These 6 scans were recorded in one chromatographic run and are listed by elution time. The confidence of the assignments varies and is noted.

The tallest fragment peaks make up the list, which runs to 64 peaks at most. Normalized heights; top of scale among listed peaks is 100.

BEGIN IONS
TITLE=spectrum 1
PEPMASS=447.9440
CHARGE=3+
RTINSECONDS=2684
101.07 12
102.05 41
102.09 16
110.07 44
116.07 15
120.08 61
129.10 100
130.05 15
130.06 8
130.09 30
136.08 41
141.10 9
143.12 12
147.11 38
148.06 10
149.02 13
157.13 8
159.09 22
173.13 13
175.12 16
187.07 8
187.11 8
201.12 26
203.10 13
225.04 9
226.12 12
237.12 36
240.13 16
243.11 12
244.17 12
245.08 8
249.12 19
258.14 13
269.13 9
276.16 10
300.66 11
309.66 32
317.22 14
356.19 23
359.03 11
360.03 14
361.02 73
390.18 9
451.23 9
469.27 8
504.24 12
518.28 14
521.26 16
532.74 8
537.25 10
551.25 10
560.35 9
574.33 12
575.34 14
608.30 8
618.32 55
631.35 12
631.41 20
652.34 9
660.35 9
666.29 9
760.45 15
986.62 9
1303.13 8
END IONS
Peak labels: no assignments
Possible peptides: unidentified

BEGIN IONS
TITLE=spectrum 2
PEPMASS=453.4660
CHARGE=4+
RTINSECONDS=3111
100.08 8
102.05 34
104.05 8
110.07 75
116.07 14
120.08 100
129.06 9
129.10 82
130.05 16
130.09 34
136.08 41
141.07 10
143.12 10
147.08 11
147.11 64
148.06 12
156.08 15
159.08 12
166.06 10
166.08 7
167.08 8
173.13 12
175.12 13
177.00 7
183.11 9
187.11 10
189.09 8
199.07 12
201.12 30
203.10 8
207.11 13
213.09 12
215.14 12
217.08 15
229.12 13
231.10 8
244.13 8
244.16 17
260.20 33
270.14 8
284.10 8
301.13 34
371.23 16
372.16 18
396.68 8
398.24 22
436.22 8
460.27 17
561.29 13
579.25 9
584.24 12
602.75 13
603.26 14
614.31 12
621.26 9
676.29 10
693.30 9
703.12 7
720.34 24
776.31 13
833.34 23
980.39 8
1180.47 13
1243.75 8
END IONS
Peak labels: imm. F 120.08, y1-H2O 129.10, imm. H 110.07, y1 147.11, imm. Y 136.08, imm. E 102.05, y1-NH3 130.09, YH internal 301.13, y2 260.20, y12 2+ 720.34, b3 372.16, y4 460.27, y3-H2O 371.23, b10 2+ iso1 603.26, b10 2+ 602.75, a2 207.11, y10 2+ 614.31, PD internal 213.09, b5 584.24, b11 2+ 676.29
Possible peptides: {"AYHPDYREDGFAEIK": 0.90}
Elemental formula: C82H115N21O26
Calculated mass: 1809.8322 Da
Precursor mass error: +1.5 ppm
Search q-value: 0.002

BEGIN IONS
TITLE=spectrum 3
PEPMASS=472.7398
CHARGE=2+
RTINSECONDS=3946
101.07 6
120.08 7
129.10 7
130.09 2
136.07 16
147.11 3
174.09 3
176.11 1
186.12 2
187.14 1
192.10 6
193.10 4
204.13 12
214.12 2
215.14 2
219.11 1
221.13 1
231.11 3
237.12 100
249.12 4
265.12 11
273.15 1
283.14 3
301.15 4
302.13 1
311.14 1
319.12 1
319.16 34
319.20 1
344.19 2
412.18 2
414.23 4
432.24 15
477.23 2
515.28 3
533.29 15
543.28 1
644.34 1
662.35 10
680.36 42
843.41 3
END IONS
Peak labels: imm. Y 136.07, y5 533.29, y2 204.13, y1-H2O 129.10, imm. F 120.08, a2 283.14, y1 147.11, y5-H2O 515.28, y1-NH3 130.09, b3 412.18, y2-H2O 186.12, b2 311.14
Possible peptides: {"FYTVETGK": 0.45}

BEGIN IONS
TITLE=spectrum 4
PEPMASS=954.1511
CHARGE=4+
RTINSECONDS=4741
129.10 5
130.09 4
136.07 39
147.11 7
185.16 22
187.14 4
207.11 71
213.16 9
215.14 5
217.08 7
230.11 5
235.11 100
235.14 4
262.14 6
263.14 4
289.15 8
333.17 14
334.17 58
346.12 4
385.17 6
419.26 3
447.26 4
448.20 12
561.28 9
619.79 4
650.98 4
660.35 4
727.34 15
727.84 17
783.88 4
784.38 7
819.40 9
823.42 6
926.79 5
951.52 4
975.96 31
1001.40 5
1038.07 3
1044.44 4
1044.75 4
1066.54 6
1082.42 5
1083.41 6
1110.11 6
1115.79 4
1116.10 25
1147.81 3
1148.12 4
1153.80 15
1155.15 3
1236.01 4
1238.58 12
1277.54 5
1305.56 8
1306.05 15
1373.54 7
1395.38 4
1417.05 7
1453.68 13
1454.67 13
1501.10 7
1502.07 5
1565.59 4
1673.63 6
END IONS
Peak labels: b2 235.11, a2 207.11, b3 334.17, imm. Y 136.07, y18 2+ 975.96, VI-CO internal 185.16, y13 2+ iso1 727.84, y13 2+ 727.34, y3 333.17, y13 iso1 1454.67, y13 1453.68, y4 448.20, y11 1238.58, y5 561.28, VI internal 213.16, y15 2+ 819.40, TD internal 217.08, y14 2+ iso1 784.38, y1 147.11, y2 262.14, y7 823.42, PSEA internal 385.17, y9 1066.54, IT internal 215.14, y1-H2O 129.10, y6 660.35, y14 2+ 783.88, TDE internal 346.12, YV-CO internal 235.14, b4 447.26, y11 2+ 619.79, y1-NH3 130.09, YV internal 263.14, y8 951.52, IT-CO internal 187.14, y18 3+ 650.98, a4 419.26
Possible peptides: {"AYVITDECVSCGTCEGECPSEAISQGDDKYVIDADK": 0.90}

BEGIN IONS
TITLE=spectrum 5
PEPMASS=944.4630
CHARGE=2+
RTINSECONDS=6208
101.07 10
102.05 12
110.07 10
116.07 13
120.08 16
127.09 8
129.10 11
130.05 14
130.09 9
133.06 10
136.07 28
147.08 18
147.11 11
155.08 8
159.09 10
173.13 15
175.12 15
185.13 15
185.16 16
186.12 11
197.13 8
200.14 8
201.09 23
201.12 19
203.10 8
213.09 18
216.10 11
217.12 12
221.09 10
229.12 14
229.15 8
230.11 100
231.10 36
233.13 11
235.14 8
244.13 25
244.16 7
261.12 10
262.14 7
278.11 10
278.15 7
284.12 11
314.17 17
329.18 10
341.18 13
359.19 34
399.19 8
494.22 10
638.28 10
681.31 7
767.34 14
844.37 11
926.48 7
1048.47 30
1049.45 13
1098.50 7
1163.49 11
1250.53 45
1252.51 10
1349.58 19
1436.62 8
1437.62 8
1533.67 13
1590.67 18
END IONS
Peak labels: y10 1250.53, y8 1048.47, imm. Y 136.07, y11 1349.58, imm. F 120.08, b2 185.13, y1 175.12, y13 2+ 767.34, y13 1533.67, GPSV internal 341.18, y6 844.37, y9 1163.49, y12 iso1 1437.62, y12 1436.62, y5 681.31
Possible peptides: {"LAIGPSVSDGFYYDIDR": 0.99}
Elemental formula: C86H126N20O28
Calculated mass: 1886.9050 Da
Precursor mass error: +3.4 ppm
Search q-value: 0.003

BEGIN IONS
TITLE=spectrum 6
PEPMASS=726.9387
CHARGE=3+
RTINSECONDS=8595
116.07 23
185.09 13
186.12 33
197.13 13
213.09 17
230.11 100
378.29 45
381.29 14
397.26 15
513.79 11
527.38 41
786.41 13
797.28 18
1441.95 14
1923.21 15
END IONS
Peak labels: no assignments
Possible peptides: no reliable match

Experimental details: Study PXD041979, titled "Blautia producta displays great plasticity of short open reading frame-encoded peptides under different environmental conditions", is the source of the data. Sample source (organism): Blautia producta ATCC 27340 = DSM 2950. Sample details: strain: DSM 2950; genome: CP039126; material: cells; time: exponential phase; medium: YCFA; extract: low-molecular-weight fraction, basic depletion (ACN/TEAB). The protease here was trypsin. Peptides were fragmented with HCD.